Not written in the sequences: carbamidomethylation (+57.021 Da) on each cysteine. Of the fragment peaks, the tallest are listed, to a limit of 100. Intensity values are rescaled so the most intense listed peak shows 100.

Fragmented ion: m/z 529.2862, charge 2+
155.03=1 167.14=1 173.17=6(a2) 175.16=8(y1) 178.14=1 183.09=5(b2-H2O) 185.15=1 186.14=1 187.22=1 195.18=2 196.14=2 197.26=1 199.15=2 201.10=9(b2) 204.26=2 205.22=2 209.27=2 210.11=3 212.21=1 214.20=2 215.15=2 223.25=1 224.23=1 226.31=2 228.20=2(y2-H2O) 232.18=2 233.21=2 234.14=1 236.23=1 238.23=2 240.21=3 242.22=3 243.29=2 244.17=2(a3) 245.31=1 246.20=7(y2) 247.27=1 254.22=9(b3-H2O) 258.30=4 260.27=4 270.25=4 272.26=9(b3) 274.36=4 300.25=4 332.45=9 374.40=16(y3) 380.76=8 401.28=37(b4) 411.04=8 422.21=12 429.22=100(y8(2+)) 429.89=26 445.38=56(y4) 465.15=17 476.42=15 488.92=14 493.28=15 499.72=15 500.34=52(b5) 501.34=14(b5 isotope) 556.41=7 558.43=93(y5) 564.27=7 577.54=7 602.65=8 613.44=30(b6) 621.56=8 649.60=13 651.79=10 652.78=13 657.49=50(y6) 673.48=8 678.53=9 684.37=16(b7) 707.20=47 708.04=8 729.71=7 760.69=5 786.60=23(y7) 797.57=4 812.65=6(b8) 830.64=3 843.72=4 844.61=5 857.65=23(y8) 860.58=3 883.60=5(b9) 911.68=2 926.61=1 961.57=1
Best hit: [Delta:H(2)C(2)]-SSAEVIAQAR (fairly confident)
PTMs: an acetaldehyde adduct on the N-terminus
Theoretical neutral mass: 1056.5564 Da
Share of listed intensity explained: 60%
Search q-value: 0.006
Protein: Dihydropyrimidinase-related protein 2 (DPYSL2, Q16555)
Taxon: Homo sapiens
Observed mass: 1056.558 Da
Order not shown by the fragments: S1-S2

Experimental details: Sample species: Homo sapiens. Experimental condition: strain: MDA-MB-231; material: cells; extract: avidin pulldown of biotinylated proteins. The protein sample was treated with trypsin for digestion. Source instrument: LTQ Orbitrap Velos. Fragment masses are of low resolution, good to about 0.5 m/z.